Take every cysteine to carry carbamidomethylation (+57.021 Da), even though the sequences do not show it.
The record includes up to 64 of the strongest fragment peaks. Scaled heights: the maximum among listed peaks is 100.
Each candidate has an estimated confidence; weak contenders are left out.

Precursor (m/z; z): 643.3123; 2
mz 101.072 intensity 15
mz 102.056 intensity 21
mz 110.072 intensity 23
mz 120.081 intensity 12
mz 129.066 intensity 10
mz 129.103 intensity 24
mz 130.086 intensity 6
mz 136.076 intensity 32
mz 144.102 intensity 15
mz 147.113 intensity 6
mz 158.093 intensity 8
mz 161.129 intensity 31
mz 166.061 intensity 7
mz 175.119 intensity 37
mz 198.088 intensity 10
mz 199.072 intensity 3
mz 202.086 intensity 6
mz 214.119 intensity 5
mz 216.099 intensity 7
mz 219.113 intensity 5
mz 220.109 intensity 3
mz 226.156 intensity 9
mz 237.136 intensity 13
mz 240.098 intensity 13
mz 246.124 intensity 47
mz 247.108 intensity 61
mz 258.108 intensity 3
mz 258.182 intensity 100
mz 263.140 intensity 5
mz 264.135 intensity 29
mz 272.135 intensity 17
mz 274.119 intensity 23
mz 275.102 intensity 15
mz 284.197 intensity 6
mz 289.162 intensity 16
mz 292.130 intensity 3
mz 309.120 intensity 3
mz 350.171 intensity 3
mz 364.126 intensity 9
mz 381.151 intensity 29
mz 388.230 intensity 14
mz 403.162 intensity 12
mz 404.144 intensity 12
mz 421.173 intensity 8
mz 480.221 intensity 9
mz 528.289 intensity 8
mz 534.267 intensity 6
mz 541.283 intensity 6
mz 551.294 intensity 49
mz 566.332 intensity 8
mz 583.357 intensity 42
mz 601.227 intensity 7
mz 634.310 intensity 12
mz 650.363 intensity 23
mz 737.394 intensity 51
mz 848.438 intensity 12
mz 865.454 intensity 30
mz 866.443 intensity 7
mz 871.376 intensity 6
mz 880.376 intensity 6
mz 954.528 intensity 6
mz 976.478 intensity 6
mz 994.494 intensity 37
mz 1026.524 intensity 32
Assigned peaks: 175.119 y1 +R, 289.162 y2 +N, 388.230 y3 +V, 551.294 y4 +Y, 650.363 y5 +V, 737.394 y6 +S, 865.454 y7 +Q, 994.494 y8 +E, 292.130 b2 +QY, 421.173 b3 +E, 158.093 y1-NH3, 272.135 y2-NH3, 534.267 y4-NH3, 976.478 y8-H2O, 274.119 b2-H2O, 275.102 b2-NH3, 403.162 b3-H2O, 404.144 b3-NH3, 880.376 b7-H2O, 101.072 a1, 264.135 a2, 634.310 parent-H2O^2, 198.088 int QS-H2O, 214.119 int VN, 216.099 int QS, 240.098 int EQ-H2O, 258.108 int EQ, 263.140 int VY, 350.171 int SVY, 102.056 Imm-E, 136.076 Imm-Y
Top candidate: QYEQSVYVNR
Confidence: 0.99
Modified residues: none
Monoisotopic mass: 1284.6099 Da
Protein: Phophatase 2C family protein (NCU01767, F5HHC3)
Position in protein: 179-188
Taxon: Neurospora crassa
Precursor neutral mass: 1284.610 Da

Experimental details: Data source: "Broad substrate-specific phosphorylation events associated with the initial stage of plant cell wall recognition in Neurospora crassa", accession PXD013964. The specimen is from Neurospora crassa. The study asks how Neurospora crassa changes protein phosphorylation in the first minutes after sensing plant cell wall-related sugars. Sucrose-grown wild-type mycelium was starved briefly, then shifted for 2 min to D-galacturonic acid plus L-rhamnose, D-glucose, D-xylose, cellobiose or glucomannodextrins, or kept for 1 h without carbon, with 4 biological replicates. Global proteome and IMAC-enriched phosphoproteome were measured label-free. Recorded for this sample: strain: FGSC 2489; genotype: wild type; medium: Vogel's salts, pre-grown on 2% sucrose; treatment: D-galacturonic acid + L-rhamnose; dose: 1 mM each; time: 2 minute. Protein cleavage by trypsin. Source instrument: Q Exactive.